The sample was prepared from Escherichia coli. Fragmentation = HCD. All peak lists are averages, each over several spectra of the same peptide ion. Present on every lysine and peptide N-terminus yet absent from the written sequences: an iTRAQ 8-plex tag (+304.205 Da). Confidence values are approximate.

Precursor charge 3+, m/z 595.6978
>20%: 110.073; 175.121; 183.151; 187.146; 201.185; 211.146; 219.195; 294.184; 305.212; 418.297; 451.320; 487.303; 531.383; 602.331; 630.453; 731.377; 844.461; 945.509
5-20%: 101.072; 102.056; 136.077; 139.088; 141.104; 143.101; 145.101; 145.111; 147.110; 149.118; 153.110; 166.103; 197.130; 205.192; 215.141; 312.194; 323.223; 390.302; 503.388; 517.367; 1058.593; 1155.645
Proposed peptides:
1. ILVPLTIEDAQIR: 99%
Modifications: only the fixed ones
Molecular formula: C74[13C]7H141N20[15N]O23
Calculated monoisotopic mass: 1784.0714 Da
Bonds covered: 10 of 12
Taxon: Escherichia coli
Order not shown by the fragments: A10-I12
Peaks accounted for: 101.072 immonium Q, 102.056 immonium E, 175.121 y1, 183.151 int PL-28, 187.146 int LT-28, 197.130 int VP, 211.146 int PL, 215.141 int LT, 294.184 int PLT-18, 305.212 cleaved tag, 312.194 int PLT, 390.302 a1, 418.297 b1, 487.303 y4, 503.388 a2, 531.383 b2, 602.331 y5, 630.453 b3, 731.377 y6, 844.461 y7, 945.509 y8, 1058.593 y9, 1155.645 y10